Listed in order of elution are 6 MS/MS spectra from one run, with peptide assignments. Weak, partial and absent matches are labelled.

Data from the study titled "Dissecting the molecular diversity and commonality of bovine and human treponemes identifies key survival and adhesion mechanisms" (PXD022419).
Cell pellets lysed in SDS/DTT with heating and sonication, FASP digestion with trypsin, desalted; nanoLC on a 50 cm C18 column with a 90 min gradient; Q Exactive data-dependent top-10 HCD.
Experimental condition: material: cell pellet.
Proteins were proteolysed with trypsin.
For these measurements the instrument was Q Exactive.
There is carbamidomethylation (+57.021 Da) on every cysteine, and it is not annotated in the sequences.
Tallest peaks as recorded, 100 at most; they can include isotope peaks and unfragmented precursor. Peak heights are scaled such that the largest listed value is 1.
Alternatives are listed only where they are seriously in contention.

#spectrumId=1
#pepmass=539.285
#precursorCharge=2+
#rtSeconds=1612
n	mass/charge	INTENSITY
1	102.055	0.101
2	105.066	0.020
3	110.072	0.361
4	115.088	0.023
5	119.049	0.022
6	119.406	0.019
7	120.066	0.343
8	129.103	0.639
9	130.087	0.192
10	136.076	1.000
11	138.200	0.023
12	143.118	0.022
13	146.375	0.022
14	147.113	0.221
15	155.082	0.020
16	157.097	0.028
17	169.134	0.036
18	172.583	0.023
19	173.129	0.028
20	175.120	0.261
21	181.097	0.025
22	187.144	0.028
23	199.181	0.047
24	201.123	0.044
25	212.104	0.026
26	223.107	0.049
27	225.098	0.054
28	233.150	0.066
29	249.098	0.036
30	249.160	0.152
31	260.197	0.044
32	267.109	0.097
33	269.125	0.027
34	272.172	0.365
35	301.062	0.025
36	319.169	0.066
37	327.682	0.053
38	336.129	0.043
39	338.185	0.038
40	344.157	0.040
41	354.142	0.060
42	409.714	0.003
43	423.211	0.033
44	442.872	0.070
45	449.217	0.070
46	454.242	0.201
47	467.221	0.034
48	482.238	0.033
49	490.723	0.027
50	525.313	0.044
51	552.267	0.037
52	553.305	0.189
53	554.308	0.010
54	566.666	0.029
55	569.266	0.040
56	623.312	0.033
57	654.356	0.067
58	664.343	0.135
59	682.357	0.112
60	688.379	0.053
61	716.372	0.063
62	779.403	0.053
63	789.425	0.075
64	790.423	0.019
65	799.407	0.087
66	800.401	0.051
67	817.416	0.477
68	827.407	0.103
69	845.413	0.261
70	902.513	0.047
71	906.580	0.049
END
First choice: SKEHSLYIT [likely]
Peak assignments: 102.055: y1-H2O | 110.072: H immonium | 120.066: y1 | 136.076: Y immonium | 233.150: y2 | 336.129: int. EHS-H2O | 338.185: int. HSL | 354.142: int. EHS | 423.211: b7++ | 454.242: a4 | 482.238: b4 | 569.266: b5 | 654.356: a6 | 664.343: b6-H2O | 682.357: b6 | 827.407: b7-H2O | 845.413: b7

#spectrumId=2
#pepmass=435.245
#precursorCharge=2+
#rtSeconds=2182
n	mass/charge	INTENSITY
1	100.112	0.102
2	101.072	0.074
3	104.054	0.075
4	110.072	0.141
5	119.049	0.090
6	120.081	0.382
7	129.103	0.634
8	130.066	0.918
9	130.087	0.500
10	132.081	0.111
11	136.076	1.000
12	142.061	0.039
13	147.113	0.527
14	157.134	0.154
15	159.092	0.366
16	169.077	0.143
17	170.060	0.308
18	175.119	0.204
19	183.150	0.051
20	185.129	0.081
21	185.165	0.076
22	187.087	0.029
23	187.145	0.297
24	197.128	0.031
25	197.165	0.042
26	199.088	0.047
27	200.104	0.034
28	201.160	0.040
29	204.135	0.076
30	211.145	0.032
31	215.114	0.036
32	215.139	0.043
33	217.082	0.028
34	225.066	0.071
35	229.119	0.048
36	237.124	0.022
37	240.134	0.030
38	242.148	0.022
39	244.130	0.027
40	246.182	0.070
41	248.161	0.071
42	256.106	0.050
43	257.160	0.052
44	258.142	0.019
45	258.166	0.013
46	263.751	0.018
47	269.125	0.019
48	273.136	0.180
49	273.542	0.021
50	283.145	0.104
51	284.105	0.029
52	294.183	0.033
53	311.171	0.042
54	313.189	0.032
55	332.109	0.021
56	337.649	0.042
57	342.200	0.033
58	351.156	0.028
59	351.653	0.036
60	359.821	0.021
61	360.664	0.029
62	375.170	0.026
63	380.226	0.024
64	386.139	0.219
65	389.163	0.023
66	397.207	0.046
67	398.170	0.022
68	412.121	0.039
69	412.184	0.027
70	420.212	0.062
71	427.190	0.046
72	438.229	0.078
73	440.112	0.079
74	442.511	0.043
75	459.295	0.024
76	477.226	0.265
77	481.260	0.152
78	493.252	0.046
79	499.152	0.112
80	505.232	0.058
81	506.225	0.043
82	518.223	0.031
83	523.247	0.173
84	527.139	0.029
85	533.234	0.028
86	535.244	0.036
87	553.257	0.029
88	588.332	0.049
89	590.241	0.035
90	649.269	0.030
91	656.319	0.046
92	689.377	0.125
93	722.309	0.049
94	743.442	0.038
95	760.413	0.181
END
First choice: none found

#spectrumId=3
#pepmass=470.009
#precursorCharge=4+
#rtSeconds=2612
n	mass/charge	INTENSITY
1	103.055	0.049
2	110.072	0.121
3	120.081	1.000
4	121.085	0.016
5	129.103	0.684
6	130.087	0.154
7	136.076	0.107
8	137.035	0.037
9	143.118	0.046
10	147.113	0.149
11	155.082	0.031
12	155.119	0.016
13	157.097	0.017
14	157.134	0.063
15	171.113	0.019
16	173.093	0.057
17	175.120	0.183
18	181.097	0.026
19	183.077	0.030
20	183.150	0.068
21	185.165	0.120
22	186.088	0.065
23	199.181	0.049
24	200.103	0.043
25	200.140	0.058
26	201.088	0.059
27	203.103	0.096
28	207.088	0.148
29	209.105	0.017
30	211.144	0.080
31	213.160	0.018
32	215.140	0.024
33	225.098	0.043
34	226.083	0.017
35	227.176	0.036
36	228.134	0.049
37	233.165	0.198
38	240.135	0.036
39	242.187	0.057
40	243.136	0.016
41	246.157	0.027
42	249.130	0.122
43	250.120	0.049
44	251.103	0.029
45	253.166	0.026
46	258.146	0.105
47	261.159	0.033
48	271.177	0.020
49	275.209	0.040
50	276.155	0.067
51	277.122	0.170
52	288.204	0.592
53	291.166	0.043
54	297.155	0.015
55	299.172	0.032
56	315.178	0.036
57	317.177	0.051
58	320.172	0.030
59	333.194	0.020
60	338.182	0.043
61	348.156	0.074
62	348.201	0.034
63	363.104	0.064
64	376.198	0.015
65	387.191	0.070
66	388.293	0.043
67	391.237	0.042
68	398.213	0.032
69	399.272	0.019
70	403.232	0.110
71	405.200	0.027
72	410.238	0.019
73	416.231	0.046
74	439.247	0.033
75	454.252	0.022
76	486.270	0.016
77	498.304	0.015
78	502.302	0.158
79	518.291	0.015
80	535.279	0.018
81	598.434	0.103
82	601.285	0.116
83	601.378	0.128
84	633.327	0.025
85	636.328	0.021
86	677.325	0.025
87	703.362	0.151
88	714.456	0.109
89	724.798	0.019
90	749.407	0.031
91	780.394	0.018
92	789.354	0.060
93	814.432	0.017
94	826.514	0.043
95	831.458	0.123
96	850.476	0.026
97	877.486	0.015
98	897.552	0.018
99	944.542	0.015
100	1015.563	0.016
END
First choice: VAGERYKEIEALLEEK [probable]
Peak assignments: 129.103: y1-H2O | 130.087: y1-NH3 | 136.076: Y immonium | 143.118: a2 | 147.113: y1 | 171.113: b2 | 200.140: a3 | 203.103: y3++ | 228.134: b3 | 258.146: y2-H2O | 276.155: y2 | 387.191: y3-H2O | 405.200: y3 | 416.231: y7++ | 518.291: y4 | 814.432: y7-NH3 | 831.458: y7 | 944.542: y8

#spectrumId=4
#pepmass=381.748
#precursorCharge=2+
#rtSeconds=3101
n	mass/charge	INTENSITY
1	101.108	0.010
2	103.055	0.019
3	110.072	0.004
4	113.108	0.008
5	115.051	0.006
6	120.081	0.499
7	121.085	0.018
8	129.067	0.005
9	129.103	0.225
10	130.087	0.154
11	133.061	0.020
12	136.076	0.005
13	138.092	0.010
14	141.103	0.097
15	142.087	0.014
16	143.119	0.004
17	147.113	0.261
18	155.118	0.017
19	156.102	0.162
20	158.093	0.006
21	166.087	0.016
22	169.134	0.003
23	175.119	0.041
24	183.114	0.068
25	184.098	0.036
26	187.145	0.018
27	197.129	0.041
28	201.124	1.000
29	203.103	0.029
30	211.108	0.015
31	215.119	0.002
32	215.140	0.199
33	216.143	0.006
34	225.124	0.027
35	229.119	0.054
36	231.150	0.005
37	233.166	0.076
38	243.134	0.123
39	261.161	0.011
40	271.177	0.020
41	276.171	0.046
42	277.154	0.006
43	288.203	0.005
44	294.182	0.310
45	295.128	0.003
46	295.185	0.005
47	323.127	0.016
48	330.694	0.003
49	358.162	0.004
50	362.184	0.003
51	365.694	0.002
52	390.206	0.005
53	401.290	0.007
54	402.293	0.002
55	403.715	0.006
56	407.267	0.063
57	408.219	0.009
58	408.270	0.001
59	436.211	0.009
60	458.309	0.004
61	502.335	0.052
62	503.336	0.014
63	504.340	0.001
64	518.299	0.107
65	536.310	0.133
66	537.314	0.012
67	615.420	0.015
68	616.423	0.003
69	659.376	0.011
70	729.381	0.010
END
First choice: none found

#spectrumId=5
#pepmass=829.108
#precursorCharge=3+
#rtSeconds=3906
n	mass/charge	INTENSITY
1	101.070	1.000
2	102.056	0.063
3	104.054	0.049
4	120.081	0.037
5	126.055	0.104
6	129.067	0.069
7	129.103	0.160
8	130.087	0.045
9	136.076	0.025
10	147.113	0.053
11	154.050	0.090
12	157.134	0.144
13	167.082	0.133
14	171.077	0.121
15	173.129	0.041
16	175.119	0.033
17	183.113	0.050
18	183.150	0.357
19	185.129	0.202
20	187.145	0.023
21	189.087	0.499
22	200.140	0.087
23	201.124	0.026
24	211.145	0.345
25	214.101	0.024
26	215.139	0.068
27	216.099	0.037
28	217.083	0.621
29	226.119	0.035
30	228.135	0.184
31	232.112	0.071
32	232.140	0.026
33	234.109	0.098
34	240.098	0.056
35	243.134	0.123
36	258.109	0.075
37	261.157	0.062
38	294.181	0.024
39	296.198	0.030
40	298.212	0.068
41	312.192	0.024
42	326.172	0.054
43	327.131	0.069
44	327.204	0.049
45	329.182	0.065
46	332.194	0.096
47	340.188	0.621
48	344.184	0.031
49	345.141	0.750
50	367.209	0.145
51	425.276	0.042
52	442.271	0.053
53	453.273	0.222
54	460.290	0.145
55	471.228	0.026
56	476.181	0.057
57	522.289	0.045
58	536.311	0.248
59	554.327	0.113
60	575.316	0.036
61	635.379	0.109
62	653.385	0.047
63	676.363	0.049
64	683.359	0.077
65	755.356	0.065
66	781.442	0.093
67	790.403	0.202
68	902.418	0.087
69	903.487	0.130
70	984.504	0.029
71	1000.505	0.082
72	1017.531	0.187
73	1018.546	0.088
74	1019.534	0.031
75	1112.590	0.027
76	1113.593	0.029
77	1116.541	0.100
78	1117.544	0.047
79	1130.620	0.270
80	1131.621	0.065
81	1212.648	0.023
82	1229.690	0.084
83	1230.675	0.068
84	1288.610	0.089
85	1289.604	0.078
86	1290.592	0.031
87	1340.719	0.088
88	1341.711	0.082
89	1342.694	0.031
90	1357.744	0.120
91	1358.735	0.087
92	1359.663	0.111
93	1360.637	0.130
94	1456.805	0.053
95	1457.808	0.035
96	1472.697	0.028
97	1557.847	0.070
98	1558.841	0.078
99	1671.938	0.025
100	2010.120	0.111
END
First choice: no reliable match

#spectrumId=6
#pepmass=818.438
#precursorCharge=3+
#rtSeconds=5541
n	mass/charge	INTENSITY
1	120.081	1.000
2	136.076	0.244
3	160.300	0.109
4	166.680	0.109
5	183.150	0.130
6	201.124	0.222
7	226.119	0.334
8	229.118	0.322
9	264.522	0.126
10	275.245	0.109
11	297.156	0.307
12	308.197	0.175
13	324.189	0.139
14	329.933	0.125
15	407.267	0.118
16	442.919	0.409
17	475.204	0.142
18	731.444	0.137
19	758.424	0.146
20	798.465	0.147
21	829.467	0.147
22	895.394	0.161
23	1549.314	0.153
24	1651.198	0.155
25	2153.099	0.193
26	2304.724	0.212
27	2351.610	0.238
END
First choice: EVLAAEPPIPQAFFNAGFFFIK [possible]
Peak assignments: 120.081: F immonium | 201.124: a2 | 229.118: b2 | 297.156: int. PQA | 308.197: int. PPI | 324.189: b3-H2O | 407.267: y3 | 758.424: y6 | 829.467: y7